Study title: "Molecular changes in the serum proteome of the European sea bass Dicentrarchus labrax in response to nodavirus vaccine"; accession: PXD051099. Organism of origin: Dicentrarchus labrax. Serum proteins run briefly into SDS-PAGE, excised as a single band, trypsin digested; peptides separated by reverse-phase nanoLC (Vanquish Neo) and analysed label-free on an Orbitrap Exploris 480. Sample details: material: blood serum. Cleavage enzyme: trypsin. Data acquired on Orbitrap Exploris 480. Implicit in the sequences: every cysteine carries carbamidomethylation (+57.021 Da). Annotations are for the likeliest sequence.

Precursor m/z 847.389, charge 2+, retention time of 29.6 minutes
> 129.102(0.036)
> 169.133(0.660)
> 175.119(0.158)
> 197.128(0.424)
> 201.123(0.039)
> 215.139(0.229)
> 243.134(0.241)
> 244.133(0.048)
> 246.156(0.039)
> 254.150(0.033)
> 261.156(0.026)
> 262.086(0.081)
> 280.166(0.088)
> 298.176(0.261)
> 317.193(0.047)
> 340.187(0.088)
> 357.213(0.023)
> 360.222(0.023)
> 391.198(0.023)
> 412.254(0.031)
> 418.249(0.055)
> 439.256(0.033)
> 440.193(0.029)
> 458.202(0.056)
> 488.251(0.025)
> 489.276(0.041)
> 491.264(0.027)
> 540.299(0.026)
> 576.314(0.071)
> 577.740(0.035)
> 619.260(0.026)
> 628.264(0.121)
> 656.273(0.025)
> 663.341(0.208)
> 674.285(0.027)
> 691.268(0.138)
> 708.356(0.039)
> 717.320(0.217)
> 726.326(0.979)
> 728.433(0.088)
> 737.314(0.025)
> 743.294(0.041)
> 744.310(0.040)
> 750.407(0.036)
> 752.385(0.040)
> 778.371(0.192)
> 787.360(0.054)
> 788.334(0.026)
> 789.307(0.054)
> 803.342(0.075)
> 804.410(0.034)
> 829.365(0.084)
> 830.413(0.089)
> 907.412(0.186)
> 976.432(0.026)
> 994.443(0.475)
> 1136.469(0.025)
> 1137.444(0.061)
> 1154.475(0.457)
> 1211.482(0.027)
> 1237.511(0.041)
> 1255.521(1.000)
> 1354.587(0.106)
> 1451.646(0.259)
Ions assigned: y1 +R at 175.119, y2 +A at 246.156, y3 +A at 317.193, y5 +AT at 489.276, y6 +S at 576.314, y7 +S at 663.341, y8 +D at 778.371, y9 +E at 907.412, y10 +S at 994.443, y11 +C at 1154.475, y11++ at 577.740, y12 +T at 1255.521, y12++ at 628.264, y13 +V at 1354.587, y14 +P at 1451.646, y14++ at 726.326, b2 +LE at 243.134, b3 +P at 340.187, b4 +V at 439.256, b5 +T at 540.299, b7 +CS at 787.360, y10-H2O at 976.432, y11-H2O at 1136.469, y11-NH3 at 1137.444, y12-H2O at 1237.511, y12-H2O++ at 619.260, y14-H2O++ at 717.320, a2 at 215.139, internal PV-CO at 169.133, internal PV at 197.128, internal VT at 201.123, internal TC at 262.086, internal PVT-H2O at 280.166, internal PVT at 298.176, internal PVTCSE at 674.285
Matches:
#1 LEPVTCSEDSSATAAR: 99%
Elemental formula: C67H112N20O29S
Calculated mass: 1692.7625 Da
Explained intensity: 84%
Bonds covered: 13 of 15
Source protein: Cystatin fetuin-A-type domain-containing protein (ahsg1, A0A8P4FWC9)
Position in protein: 23-38
Protein's organism: Dicentrarchus labrax
Peptide ends: one end was not made by the enzyme
Order not fixed by the main ion series: L1-E2, A12-T13